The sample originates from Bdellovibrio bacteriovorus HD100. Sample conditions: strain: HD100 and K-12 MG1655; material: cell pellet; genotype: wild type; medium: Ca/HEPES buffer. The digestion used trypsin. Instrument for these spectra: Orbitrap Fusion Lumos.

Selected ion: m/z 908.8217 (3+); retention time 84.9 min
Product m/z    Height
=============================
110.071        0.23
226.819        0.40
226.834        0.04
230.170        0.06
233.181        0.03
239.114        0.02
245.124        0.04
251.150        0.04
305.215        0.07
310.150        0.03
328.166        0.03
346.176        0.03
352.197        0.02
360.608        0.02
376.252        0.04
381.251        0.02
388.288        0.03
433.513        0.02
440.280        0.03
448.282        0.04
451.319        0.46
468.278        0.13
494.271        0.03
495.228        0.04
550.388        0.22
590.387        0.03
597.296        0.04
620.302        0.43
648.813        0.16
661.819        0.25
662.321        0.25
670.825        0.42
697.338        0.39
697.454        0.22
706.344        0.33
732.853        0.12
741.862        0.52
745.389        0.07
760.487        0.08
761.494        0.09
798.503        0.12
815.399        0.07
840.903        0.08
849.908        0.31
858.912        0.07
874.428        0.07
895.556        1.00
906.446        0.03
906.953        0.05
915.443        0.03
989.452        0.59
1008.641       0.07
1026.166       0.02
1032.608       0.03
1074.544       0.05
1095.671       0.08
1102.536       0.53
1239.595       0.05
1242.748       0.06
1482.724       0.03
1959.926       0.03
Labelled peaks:
y1	451.32
y2	550.39
y3	697.45
y4	798.50
y5	895.56
y5++	448.28
y6	1008.64
y7	1095.67
y8	1242.75
b1	468.28
b3	745.39
b4	874.43
b5	989.45
b6	1102.54
b7	1239.60
b7++	620.30
b8++	670.83
b9++	706.34
b10	1482.72
b10++	741.86
b11++	815.40
b12++	858.91
b8-H2O++	661.82
b9-H2O++	697.34
b10-H2O++	732.85
b12-H2O++	849.91
b13-H2O++	906.45
a1	440.28
a6	1074.54
int. HT	239.11
int. LH	251.15
int. HTA	310.15
int. PTF-H2O	328.17
int. PTF	346.18
int. LHT	352.20
immonium H	110.07
tag ion	305.22
b8-H2O++ iso1	662.32
b13-H2O++ iso1	906.95
Best hit: (tmtpro)-YYNEDLHTAAFSLPTFVK(tmtpro)
Reliability: 99%
Chemical formula: C116[13C]14H192N24[15N]4O35; Calculated mass: 2723.4456 Da; Intensity explained: 85%; Backbone bonds with an ion: 16 of 17; Source protein: S-adenosylmethionine decarboxylase proenzyme (speE, Q6MHD4); Protein positions: 404-421; Taxon: Bdellovibrio bacteriovorus